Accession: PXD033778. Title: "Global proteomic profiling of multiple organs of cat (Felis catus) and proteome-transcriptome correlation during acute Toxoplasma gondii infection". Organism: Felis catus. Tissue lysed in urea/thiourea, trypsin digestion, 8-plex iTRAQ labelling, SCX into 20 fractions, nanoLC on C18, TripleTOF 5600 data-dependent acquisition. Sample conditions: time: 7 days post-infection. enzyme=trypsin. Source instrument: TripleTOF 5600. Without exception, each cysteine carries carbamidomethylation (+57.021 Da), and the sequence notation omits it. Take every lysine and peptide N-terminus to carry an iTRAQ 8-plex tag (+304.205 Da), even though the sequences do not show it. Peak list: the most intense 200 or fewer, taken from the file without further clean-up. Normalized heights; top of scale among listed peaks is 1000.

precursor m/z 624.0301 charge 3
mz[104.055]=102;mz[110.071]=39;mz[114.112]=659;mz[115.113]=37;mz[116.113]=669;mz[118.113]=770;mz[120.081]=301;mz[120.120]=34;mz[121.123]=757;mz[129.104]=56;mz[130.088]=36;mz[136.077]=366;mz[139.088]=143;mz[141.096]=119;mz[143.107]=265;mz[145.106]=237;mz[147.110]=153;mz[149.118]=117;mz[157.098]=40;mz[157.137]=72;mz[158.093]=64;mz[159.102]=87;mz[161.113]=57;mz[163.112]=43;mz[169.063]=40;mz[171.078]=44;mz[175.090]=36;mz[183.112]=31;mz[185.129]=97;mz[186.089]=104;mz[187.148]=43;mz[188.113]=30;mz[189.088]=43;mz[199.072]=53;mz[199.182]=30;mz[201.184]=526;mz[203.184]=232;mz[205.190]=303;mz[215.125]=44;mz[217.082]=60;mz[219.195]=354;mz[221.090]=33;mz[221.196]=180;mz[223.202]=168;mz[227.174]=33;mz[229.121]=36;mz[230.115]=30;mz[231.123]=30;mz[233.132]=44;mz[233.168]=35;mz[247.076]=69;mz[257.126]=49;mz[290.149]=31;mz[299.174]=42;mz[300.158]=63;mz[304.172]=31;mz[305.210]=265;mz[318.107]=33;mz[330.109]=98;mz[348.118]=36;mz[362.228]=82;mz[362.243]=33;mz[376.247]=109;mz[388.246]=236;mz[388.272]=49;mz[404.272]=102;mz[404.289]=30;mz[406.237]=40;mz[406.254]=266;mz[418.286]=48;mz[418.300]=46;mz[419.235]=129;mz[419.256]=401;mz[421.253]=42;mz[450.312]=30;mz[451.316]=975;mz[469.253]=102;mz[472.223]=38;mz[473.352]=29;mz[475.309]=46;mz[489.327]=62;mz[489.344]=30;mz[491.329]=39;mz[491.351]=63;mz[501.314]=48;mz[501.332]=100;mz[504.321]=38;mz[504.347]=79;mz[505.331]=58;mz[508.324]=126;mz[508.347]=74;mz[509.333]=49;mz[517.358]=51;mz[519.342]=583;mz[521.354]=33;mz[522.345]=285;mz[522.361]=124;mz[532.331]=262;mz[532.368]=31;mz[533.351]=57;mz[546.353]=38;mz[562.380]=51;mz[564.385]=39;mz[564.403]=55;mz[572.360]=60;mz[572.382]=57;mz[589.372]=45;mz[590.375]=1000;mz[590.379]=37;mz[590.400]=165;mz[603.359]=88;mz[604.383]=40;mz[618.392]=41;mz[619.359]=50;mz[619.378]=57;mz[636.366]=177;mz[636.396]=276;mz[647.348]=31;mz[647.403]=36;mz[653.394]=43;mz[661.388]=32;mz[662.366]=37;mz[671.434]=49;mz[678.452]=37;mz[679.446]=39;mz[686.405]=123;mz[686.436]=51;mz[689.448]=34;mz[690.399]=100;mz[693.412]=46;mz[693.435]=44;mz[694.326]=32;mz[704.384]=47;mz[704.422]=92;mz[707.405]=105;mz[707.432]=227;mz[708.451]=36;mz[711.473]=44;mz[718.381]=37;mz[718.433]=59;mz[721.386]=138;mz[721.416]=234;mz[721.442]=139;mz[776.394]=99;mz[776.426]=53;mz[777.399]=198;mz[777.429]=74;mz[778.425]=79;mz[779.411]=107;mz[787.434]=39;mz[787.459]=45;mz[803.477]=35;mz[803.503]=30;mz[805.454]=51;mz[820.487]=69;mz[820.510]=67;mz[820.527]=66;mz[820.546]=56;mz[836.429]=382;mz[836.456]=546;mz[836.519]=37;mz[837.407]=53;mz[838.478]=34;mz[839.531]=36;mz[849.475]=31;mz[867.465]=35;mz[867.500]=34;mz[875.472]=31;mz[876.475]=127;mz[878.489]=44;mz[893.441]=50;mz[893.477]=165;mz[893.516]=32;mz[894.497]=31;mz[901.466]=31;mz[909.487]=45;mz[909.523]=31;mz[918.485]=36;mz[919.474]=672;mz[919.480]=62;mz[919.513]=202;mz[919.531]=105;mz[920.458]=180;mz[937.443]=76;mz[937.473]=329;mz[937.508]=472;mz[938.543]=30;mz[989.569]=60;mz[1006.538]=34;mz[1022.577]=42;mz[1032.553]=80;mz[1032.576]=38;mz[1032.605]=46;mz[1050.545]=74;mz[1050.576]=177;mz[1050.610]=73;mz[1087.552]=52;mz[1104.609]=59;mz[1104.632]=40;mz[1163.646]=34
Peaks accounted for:
104.055,M immonium
114.112,reporter ion
115.113,reporter ion
116.113,reporter ion
118.113,reporter ion
120.120,reporter ion
121.123,reporter ion
305.210,cleaved tag
330.109,int MDT-H2O
348.118,int MDT
406.254,b1+
451.316,y1+
491.351,a2+
501.332,b2-H2O+
505.331,y2-NH3+
519.342,b2+
522.361,y2+
562.380,a3+
572.360,b3-H2O+
590.375,b3+
619.378,y3-NH3+
636.396,y3+
690.399,y4-NH3+
707.432,y4+
721.416,b4+
803.477,y5-NH3+
820.527,y5+
836.456,b5+
919.480,b6-H2O+
937.508,b6+
1022.577,a7+
1032.553,b7-H2O+
1050.576,b7+
1163.646,b8+
Best hit: TLAMDTILANAK
Posterior probability: 99%
Other contenders: none in contention
Calculated monoisotopic mass: 1869.0855 Da | Error: -9.1 ppm | Share of listed intensity explained: 39% | Backbone bonds with an ion: 11 of 11 | From protein: Glucosamine-6-phosphate isomerase (GNPDA2, A0ABI7XUD9) | Taxon: Felis catus | Measured neutral mass: 1869.068 Da | Order taken from the database: none